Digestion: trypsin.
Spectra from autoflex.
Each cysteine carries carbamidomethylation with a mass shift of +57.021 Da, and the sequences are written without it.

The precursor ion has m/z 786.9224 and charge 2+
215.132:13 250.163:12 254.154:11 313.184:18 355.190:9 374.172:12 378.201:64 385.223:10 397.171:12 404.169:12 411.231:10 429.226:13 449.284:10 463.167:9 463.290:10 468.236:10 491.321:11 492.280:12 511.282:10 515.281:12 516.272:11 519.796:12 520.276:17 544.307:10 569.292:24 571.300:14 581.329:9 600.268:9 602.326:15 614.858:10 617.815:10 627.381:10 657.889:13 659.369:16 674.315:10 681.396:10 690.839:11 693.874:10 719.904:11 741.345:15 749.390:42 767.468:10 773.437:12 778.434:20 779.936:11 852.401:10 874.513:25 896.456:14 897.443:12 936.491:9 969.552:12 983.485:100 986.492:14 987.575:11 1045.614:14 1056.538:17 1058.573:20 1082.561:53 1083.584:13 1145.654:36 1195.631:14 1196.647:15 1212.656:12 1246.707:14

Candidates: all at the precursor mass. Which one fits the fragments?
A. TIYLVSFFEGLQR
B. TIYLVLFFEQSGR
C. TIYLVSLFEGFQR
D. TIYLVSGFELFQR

Best fit: A
Matched b and y ions by option: 7 for A, 4 for B, 5 for C and 5 for D.

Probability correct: 0.99
Identified fragments:
ion	m/z
b3	378.201
y5	602.326
b6-H2O	659.369
y6	749.390
y7	896.456
y8	983.485
y9	1082.561
y10	1195.631